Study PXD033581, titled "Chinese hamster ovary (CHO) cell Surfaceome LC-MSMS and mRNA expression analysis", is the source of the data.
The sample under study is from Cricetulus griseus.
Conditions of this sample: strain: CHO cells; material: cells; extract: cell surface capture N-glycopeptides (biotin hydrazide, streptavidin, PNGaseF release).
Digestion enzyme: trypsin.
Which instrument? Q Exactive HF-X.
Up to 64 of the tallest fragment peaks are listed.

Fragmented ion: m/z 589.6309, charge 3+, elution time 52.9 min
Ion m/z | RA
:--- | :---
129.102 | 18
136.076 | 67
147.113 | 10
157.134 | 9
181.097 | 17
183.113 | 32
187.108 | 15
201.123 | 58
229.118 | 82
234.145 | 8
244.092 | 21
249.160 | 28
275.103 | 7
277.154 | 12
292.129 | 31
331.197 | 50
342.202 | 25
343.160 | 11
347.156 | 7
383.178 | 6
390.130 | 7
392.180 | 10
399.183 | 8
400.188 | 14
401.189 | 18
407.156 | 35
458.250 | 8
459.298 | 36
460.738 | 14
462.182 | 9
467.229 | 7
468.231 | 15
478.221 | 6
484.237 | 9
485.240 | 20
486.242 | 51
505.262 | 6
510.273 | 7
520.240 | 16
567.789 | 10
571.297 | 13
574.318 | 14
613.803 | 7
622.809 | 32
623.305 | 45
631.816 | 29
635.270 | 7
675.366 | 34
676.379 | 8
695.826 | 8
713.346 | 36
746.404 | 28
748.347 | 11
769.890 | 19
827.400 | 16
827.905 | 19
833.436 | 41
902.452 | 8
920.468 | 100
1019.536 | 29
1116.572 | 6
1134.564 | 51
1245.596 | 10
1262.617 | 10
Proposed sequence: LDLYQN[Deamidated]VSSATDKPSK 0.99
Precursor mass error: -1.4 ppm
Cleavages seen: 14 of 15
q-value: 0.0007
Species: Cricetulus griseus
Measured neutral mass: 1765.871 Da
Order taken from the database: D12-K13
Peak labels: 147.113 = y1 +K, 234.145 = y2 +S, 331.197 = y3 +P, 574.318 = y5 +DK, 675.366 = y6 +T, 746.404 = y7 +A, 833.436 = y8 +S, 920.468 = y9 +S, 460.738 = y9(2+), 1019.536 = y10 +V, 510.273 = y10(2+), 1134.564 = y11 +N[Deamidated], 567.789 = y11(2+), 1262.617 = y12 +Q, 631.816 = y12(2+), 713.346 = y13(2+) +Y, 769.890 = y14(2+) +L, 827.400 = y15(2+) +D, 229.118 = b2 +LD, 342.202 = b3 +L, 505.262 = b4 +Y, 748.347 = b6 +QN[Deamidated], 129.102 = y1-H2O, 902.452 = y9-H2O, 1245.596 = y12-NH3, 622.809 = y12-H2O(2+), 623.305 = y12-NH3(2+), 201.123 = a2, 187.108 = int(VS), 244.092 = int(QN[Deamidated]), 249.160 = int(LY-CO), 277.154 = int(LY), 292.129 = int(YQ), 343.160 = int(QN[Deamidated]V), 347.156 = int(SSAT), 392.180 = int(DLY), 407.156 = int(YQN[Deamidated]), 520.240 = int(DLYQ), 136.076 = immonium Y, 827.905 = y15(2+) iso1